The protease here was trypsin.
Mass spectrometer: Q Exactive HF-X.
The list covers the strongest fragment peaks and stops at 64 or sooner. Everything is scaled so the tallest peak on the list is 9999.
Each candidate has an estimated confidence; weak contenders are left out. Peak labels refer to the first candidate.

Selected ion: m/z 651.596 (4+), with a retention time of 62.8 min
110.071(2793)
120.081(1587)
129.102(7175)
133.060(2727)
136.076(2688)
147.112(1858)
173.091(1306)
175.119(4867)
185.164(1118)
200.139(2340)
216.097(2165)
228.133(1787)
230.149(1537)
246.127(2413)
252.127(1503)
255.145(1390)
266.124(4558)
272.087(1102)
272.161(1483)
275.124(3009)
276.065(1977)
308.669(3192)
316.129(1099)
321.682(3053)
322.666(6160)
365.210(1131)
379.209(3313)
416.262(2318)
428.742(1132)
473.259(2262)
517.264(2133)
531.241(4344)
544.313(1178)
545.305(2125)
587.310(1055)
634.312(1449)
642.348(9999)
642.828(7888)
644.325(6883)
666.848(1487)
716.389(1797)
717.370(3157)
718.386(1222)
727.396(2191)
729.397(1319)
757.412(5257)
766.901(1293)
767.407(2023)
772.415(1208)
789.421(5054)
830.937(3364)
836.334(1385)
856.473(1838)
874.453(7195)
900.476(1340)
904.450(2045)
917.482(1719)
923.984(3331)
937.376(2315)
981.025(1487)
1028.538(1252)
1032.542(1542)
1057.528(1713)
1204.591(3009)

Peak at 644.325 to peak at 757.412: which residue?
The gap amounts to 113.087; the matching residue is leucine or isoleucine (L/I) at residue mass 113.084.

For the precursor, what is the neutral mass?
2602.355 Da, the result of (m/z minus 1.00728) times 4.

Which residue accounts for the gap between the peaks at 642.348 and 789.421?
A difference of 147.073 is observed; it matches phenylalanine (F), residue mass 147.068.

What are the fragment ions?
m/z 175.119: y1
m/z 416.262: y4
m/z 545.305: y5
m/z 642.348: y6
m/z 321.682: y6 2+
m/z 789.421: y7
m/z 904.450: y8
m/z 1032.542: y9
m/z 1204.591: y11
m/z 666.848: y12 2+
m/z 717.370: y13 2+
m/z 766.901: y14 2+
m/z 830.937: y16 2+
m/z 874.453: y17 2+
m/z 923.984: y18 2+
m/z 275.124: b2
m/z 531.241: b4
m/z 266.124: b4 2+
m/z 644.325: b5
m/z 322.666: b5 2+
m/z 757.412: b6
m/z 379.209: b6 2+
m/z 856.473: b7
m/z 428.742: b7 2+
m/z 216.097: int SGA
m/z 228.133: int GAV
m/z 230.149: int TK
m/z 272.161: int AVT
m/z 110.071: imm H
m/z 120.081: imm F
m/z 767.407: y14 2+ isotope

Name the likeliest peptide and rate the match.
1) HHQQLLVSGAVTKGDKDFPEAAVR	0.99

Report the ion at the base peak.
Identity of m/z 642.348: y6 - the last 6 residues (PEAAVR), charge 1+.

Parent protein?
Death-associated protein 1 (DPMN_184029, A0A9D4I457, Dreissena polymorpha), residues 57 to 80.